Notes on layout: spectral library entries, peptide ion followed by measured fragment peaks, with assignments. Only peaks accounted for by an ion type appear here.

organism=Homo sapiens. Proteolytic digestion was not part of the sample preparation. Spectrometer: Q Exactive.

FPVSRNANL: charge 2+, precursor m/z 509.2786
120.0780 475 imm(F)
132.1024 77 y1
169.1336 135 internal PV-CO
197.1288 77 internal PV
217.1328 181 a2
245.1289 122 b2
427.2290 77 y8-NH3 2+
674.3568 607 y6
773.4331 999 y7
870.4852 883 y8
886.4487 84 b8
Probability correct: 99%

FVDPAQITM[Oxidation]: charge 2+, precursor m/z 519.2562
203.1028 127 y2-CH4SO
219.1493 846 a2
247.1443 250 b2
249.0901 156 y2-H2O
267.1011 999 y2
284.1235 172 internal DPA
297.1558 734 internal PAQ
362.1714 317 b3
380.1858 109 y3
410.2403 189 internal PAQI
412.1829 404 internal DPAQ
508.2432 93 y4
530.2589 88 b5
658.3205 425 b6
676.3315 151 y6
771.4050 96 b7
Probability correct: 99%

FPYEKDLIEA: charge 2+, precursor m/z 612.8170
136.0756 639 imm(Y)
201.0872 999 y2-H2O
217.1335 356 a2
219.0978 140 y2
233.1282 193 internal PY-CO
245.1286 264 b2
261.1242 181 internal PY
746.3740 292 internal PYEKDL
780.3582 142 b6
865.4481 197 a7
893.4389 458 b7
978.5237 661 a8
980.4947 301 y8
1006.5197 372 b8
1077.5454 402 y9
Probability correct: 99%